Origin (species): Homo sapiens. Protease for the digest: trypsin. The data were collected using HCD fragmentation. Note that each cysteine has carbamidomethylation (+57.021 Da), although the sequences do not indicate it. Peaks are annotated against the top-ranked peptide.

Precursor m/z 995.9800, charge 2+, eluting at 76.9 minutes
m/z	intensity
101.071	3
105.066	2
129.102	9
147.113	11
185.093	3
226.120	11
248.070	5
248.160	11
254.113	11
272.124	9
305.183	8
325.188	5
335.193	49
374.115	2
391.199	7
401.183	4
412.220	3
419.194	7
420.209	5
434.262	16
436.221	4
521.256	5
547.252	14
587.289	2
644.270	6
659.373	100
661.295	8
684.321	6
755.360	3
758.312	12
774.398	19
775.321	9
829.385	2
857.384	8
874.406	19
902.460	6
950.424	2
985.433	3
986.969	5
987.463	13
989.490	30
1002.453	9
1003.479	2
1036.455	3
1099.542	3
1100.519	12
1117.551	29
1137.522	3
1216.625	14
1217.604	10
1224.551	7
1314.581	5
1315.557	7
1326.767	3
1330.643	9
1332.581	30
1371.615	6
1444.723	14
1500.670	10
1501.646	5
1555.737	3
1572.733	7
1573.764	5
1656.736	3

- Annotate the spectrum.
  y1 (147.113) | y2 (248.160) | y3 (335.193) | y4 (434.262) | y6 (659.373) | y7 (774.398) | y8 (902.460) | y9 (989.490) | y10 (1117.551) | y11 (1216.625) | b2 (185.093) | b3 (272.124) | b4 (419.194) | b5 (547.252) | b6 (661.295) | b8 (874.406) | b12 (1332.581) | y1-H2O (129.102) | y10-H2O (1099.542) | y10-NH3 (1100.519) | y14-NH3 (1555.737) | b3-H2O (254.113) | b4-H2O (401.183) | b6-NH3 (644.270) | b7-NH3 (758.312) | b8-NH3 (857.384) | b9-NH3 (985.433) | b12-H2O (1314.581) | b12-NH3 (1315.557) | a4 (391.199) | prec-H2O^2+ (986.969) | prec-NH3^2+ (987.463) | PQ internal (226.120) | PQV internal (325.188) | PQVS internal (412.220) | immonium Q (101.071)

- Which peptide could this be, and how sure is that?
  1) PSSFQNNVQSQDPQVSTK [99%]